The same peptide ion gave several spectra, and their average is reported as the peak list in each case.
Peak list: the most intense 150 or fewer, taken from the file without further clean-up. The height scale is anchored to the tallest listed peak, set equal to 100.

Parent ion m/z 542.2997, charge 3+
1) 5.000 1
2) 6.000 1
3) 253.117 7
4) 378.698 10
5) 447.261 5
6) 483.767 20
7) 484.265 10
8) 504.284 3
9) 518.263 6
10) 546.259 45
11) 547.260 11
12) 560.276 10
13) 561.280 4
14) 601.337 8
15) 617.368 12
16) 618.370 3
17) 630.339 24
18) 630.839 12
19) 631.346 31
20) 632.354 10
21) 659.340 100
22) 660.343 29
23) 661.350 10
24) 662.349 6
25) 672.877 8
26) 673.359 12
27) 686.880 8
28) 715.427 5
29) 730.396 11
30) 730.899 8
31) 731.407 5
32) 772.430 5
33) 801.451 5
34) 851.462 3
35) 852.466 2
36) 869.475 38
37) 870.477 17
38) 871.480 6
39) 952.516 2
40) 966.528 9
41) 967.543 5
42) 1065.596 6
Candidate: YRPELPPVLHGISF
ID confidence: near certain, 99%
Modified residues: none; Explained intensity: 97%
Ions assigned: y2 (253.117) | b6^2+ (378.698) | internal PVLH (447.261) | y9^2+ (483.767) | y9^2+ isotope (484.265) | internal PVLHG (504.284) | a4 (518.263) | b4 (546.259) | b4 isotope (547.260) | y5 (560.276) | y5 isotope (561.280) | internal PPVLHG (601.337) | internal PVLHGI (617.368) | internal PVLHGI isotope (618.370) | b11^2+ (630.339) | b11^2+ isotope (630.839) | a5 (631.346) | a5 isotope (632.354) | b5 (659.340) | b5 isotope (660.343) | b5 2nd isotope (661.350) | b5 3rd isotope (662.349) | y6 (673.359) | b12^2+ (686.880) | b13^2+ (730.396) | b13^2+ isotope (730.899) | b13^2+ 2nd isotope (731.407) | y7 (772.430) | y8-H2O (851.462) | y8-H2O isotope (852.466) | y8 (869.475) | y8 isotope (870.477) | y8 2nd isotope (871.480) | b8 (952.516) | y9 (966.528) | y9 isotope (967.543) | b9 (1065.596)

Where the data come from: Sample origin: Zea mays. Fragmentation type: CID.